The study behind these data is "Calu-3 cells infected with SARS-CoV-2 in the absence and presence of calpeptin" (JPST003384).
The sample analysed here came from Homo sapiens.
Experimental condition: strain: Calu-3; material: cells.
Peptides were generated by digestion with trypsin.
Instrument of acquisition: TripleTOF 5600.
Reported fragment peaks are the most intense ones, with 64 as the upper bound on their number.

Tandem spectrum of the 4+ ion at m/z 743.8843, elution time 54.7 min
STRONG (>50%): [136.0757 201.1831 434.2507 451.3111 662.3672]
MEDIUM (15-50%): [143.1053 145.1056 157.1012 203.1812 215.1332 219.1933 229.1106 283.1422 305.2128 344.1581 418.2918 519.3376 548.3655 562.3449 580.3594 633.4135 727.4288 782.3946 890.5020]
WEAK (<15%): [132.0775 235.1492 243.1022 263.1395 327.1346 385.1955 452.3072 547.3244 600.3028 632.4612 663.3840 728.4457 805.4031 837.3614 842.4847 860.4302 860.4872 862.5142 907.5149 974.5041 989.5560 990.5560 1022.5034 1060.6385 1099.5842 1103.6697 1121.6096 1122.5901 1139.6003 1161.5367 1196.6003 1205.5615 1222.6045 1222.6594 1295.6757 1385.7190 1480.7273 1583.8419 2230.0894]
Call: [+304.2054]-ELDPTNM[+15.9949]TYITNQAAVYFEK[+304.2054]
Posterior probability: 90%
Other possibilities: none
Monoisotopic mass: 2971.5098 Da; Error: -0.6 ppm; Explained intensity: 46%; Backbone bonds with an ion: 9 of 19; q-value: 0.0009; Protein: Stress-induced-phosphoprotein 1 (STIP1, P31948); Residues: 253-272; Organism: Homo sapiens; Observed mass: 2971.508 Da; Residues the ladder does not order: L2-D3, P4-N6, M7-T8, Y9-A15
Labelled peaks:
662.37  b3
451.31  y1
136.08  Y immonium
434.25  b1
727.43  y3
580.36  y2
890.50  y4
305.21  cleaved tag
562.34  y2-H2O
344.16  internal TNQ
519.34  a2
263.14  internal VY
974.50  b6
1222.60  b8
989.56  y5
1205.56  b8-NH3
1480.73  b10-H2O